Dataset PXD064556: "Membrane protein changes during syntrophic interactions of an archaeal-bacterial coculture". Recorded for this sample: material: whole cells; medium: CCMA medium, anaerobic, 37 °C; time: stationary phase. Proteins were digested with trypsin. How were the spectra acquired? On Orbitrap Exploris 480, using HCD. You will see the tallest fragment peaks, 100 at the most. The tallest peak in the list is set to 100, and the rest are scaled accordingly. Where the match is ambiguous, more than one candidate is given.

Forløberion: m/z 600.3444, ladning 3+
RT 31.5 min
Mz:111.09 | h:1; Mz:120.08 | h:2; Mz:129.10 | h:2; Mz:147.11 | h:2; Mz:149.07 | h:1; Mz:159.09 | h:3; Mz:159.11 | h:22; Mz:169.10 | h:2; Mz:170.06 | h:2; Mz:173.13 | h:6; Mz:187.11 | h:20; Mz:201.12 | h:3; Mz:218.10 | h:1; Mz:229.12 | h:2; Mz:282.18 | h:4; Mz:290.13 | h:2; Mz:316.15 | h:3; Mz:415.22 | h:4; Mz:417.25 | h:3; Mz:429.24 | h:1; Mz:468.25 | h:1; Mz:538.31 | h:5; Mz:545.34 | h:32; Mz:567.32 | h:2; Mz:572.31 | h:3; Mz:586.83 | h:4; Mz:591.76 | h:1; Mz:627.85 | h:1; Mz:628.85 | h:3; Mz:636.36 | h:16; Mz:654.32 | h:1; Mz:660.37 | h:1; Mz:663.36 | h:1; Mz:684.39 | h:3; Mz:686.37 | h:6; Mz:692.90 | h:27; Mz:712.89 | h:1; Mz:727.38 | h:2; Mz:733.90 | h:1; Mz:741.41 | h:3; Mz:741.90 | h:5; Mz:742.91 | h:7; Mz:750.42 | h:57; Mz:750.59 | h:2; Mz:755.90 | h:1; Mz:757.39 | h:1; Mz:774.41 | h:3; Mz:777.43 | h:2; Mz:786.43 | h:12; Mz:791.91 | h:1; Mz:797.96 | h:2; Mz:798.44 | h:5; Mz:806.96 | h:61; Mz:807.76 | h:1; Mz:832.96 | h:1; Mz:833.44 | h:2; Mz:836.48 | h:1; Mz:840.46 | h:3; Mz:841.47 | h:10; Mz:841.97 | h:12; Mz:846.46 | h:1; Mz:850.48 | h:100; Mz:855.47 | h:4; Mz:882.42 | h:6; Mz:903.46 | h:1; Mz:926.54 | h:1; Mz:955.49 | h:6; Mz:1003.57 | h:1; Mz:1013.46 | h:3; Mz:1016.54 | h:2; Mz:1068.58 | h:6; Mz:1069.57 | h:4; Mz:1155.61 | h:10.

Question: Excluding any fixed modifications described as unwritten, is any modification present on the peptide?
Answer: Negative.

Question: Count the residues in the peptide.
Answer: Number of residues: 15.

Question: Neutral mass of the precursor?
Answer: The expression (m/z − 1.00728) × 3 evaluates to 1798.011 Da.

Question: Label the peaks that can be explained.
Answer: 129.10 -> y1-H2O | 147.11 -> y1 | 159.11 -> a2 | 169.10 -> b2-H2O | 173.13 -> int. SL-CO | 187.11 -> b2 | 201.12 -> int. SL | 229.12 -> int. LD | 282.18 -> b3-H2O | 316.15 -> int. SLD | 415.22 -> b4 | 538.31 -> y13+++ | 545.34 -> y4 | 567.32 -> y14+++ | 586.83 -> y9++ | 627.85 -> y10-NH3++ | 636.36 -> y10++ | 660.37 -> y5 | 684.39 -> y11-NH3++ | 692.90 -> y11++ | 741.41 -> y12-H2O++ | 741.90 -> y12-NH3++ | 750.42 -> y12++ | 757.39 -> y6-NH3 | 774.41 -> y6 | 797.96 -> y13-H2O++ | 798.44 -> y13-NH3++ | 806.96 -> y13++ | 841.47 -> y14-H2O++ | 841.97 -> y14-NH3++ | 850.48 -> y14++ | 903.46 -> y7 | 1016.54 -> y8 | 1155.61 -> y9-NH3

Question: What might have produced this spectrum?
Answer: VSLDIVRIENDLREK
Confidence: almost certain